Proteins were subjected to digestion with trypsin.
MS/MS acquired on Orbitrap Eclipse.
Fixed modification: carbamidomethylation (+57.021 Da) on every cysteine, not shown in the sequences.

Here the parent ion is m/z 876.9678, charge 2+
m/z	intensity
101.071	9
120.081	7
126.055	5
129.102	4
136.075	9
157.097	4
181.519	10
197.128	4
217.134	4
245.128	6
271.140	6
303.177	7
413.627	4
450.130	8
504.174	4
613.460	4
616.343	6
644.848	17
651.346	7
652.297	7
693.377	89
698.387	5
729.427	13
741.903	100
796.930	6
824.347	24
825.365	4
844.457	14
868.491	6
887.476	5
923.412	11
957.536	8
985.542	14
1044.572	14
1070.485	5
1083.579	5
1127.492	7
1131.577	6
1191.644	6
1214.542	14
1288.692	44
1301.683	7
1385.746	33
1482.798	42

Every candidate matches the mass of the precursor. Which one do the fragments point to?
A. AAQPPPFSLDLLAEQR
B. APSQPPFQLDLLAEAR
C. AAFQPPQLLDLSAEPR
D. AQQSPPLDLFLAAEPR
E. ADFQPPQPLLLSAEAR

A
Match counts for b and y ions: 14 for A, 0 for B, 0 for C, 0 for D and 0 for E.

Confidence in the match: secure, 99%
Peak labels: 101.071 [imm. Q], 120.081 [imm. F], 217.134 [PF-CO internal], 245.128 [PF internal], 271.140 [b3+], 303.177 [y2+], 616.343 [y5+], 644.848 [y11++], 693.377 [y12++], 729.427 [y6+], 741.903 [y13++], 796.930 [y14-H2O++], 844.457 [y7+], 957.536 [y8+], 1044.572 [y9+], 1191.644 [y10+], 1288.692 [y11+], 1385.746 [y12+], 1482.798 [y13+]